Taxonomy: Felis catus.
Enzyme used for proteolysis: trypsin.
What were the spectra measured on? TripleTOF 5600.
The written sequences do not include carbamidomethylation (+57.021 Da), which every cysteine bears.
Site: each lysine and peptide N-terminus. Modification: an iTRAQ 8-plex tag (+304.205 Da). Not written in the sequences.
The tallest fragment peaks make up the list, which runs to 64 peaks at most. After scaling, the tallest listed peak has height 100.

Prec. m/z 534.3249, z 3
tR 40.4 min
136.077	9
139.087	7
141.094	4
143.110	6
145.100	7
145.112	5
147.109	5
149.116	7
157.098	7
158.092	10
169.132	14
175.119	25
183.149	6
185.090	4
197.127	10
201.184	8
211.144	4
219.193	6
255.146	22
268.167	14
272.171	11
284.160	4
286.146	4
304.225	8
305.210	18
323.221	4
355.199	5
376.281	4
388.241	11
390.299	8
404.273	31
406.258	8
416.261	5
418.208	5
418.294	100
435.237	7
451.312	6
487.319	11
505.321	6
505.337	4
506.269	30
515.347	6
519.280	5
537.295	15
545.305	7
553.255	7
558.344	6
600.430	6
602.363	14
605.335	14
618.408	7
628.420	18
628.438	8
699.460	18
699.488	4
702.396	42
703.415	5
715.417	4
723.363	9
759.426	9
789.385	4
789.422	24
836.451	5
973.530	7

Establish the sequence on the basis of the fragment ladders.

The precursor m/z of 534.3249 at charge 3+ translates to a neutral mass of 1599.953 Da.

y series | from C-terminus | start H2O + H+ (19.018):
y1 175.119: +156.101 = R
y2 272.171: +97.052 = P
y3 435.237: +163.066 = Y
y4 506.269: +71.032 = A
y5 605.335: +99.066 = V
y6 702.396: +97.061 = P
y7 789.422: +87.026 = S
y9 973.530: +184.108 = a gap that fits A + L/I (order open)
What remains between the final y ion and the whole peptide (MH+)? 627.43 = an unread stretch

With a proton (1.007) as the starting point, the b ladder from the N-terminus reads:
b1 418.294: +417.287 = L/I with the terminal +304.21
b2 515.347: +97.053 = P
b3 628.438: +113.091 = L/I
b4 699.460: +71.022 = A

From b 699.460, y 789.422 and the neutral mass: 113.09 = L/I

The assignment is LPLAISPVAYPR, and calculation gives its mass as 1599.966 Da. These steps cannot tell L from I.

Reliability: very strong
Ion assignments:
- 418.294: b1
- 702.396: y6
- 506.269: y4
- 175.119: y1
- 789.422: y7
- 255.146: y2-NH3
- 699.460: b4
- 305.210: whole tag
- 169.132: int(PV-CO)
- 605.335: y5
- 268.167: int(PVA)
- 272.171: y2
- 197.127: int(PV)
- 158.092: y1-NH3
- 136.077: imm(Y)
- 390.299: a1
- 628.438: b3
- 973.530: y9
- 157.098: int(SP-CO)
- 435.237: y3
- 600.430: a3
- 183.149: int(PL-CO)
- 515.347: b2
- 418.208: y3-NH3
- 211.144: int(PL)
- 284.160: int(SPV)
- 185.090: int(SP)